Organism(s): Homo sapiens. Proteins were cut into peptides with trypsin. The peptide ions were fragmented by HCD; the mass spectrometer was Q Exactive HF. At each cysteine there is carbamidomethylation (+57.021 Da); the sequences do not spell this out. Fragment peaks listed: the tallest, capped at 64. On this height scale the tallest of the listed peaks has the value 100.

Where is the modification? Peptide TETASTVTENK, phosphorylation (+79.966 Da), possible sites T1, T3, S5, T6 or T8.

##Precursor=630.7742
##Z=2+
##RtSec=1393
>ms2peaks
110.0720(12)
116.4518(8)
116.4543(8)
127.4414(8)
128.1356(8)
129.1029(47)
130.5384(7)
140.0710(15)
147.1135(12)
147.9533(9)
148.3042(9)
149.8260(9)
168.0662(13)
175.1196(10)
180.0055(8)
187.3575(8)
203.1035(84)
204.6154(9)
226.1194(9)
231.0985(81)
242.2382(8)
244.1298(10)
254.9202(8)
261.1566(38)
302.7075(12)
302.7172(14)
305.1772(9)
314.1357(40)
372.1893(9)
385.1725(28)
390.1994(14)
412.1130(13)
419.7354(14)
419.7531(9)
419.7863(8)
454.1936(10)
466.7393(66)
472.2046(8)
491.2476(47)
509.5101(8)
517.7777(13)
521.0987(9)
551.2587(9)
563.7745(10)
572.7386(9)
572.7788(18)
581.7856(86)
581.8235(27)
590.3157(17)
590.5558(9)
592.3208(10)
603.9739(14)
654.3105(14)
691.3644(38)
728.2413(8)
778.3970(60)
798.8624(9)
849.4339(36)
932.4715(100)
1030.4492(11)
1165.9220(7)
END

It is T3, and not T1, that fits b2+ at 231.0985 and y9+ at 1030.4492. Localization to T3 is in line with b3+ at 412.1130, y7+ at 778.3970 and y8+ at 849.4339; localization to S5 is not. Localization to T3 is in line with y6+ at 691.3644, y7+ at 778.3970 and y8+ at 849.4339; localization to T6 is not. T3 is the modified position, so the peptide reads TET(ph)ASTVTENK.

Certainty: near certain
Peak assignments: y1+ at 147.1135; y2+ at 261.1566; y3+ at 390.1994; y4+ at 491.2476; y5+ at 590.3157; y6+ at 691.3644; y7+ at 778.3970; y8+ at 849.4339; y9+ at 1030.4492; b2+ at 231.0985; b3+ at 412.1130; y1-H2O+ at 129.1029; y2-NH3+ at 244.1298; y3-H2O+ at 372.1893; y9-H3PO4+ at 932.4715; y9-H3PO4++ at 466.7393; b3-H3PO4+ at 314.1357; b4-H3PO4+ at 385.1725; b5-H3PO4+ at 472.2046; a2+ at 203.1035; prec-H3PO4++ at 581.7856